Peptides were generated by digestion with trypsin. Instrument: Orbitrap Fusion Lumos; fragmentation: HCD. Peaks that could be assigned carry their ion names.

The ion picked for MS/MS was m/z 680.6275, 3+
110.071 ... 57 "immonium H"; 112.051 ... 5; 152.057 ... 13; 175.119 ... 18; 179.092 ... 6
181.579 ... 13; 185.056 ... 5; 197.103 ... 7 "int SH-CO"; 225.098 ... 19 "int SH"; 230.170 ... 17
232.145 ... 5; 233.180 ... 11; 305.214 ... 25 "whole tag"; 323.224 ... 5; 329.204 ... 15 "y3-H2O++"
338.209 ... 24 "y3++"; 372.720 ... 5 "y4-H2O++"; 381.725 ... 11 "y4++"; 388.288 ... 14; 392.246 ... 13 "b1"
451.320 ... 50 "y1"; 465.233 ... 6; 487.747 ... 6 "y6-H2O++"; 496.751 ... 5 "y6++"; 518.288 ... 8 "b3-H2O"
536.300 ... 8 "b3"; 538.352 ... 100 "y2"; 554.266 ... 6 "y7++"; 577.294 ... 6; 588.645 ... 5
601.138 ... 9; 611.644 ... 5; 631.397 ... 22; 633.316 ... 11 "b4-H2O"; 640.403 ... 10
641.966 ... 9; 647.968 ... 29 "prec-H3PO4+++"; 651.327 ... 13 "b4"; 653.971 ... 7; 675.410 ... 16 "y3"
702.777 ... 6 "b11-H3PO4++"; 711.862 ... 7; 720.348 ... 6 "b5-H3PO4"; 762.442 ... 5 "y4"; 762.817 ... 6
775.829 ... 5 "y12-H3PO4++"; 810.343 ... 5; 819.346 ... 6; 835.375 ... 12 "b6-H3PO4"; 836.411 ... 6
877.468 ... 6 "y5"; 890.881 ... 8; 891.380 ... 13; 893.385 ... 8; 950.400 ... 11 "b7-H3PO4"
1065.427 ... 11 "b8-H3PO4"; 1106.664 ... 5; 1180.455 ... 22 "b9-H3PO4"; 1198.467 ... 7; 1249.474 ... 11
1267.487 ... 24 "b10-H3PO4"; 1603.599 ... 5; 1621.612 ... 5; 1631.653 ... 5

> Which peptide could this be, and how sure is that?
- [+304.2071]-SGSDS[+79.9663]DDDDSHSK[+304.2071], 99%

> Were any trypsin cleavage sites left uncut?
No missed cleavages.

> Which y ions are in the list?
y1, y2, y3, y4, y5, y6 and y7.

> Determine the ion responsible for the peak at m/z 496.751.
m/z 496.751 = y6++; the last 6 residues (DDSHSK), charge 2+.